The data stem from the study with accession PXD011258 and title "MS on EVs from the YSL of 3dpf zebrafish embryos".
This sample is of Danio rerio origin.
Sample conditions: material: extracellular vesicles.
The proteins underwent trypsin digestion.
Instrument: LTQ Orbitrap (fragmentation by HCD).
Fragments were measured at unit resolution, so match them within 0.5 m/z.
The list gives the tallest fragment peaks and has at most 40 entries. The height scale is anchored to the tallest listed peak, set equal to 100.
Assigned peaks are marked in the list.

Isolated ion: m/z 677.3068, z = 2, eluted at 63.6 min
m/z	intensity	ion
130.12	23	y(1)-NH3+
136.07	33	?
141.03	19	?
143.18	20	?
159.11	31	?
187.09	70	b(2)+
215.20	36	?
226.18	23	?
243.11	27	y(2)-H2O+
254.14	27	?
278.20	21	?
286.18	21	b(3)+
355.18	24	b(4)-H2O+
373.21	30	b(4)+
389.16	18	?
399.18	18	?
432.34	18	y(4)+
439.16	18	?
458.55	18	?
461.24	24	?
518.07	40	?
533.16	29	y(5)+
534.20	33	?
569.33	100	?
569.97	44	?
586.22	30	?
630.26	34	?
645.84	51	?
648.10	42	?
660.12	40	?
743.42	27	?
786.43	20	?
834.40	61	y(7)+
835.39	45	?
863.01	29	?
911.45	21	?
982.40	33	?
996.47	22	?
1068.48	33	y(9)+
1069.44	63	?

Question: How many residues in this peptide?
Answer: A total of 12 residues.

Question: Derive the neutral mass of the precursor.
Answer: 1352.599 Da, i.e. (m/z − 1.00728) × 2.

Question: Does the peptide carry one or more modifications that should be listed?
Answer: The answer is no.

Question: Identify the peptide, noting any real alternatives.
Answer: GEVSFWDTGNNK
Confidence in the match: 99%
Also possible: none

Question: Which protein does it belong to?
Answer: Tripartite motif containing 35-28 (trim35-28, A7MBU2), residues 428 to 439.

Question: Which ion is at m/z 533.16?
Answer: m/z: 533.16 | Ion: y(5)+ | Description: the last 5 residues (TGNNK), charge 1+

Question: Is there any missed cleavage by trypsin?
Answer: No, none.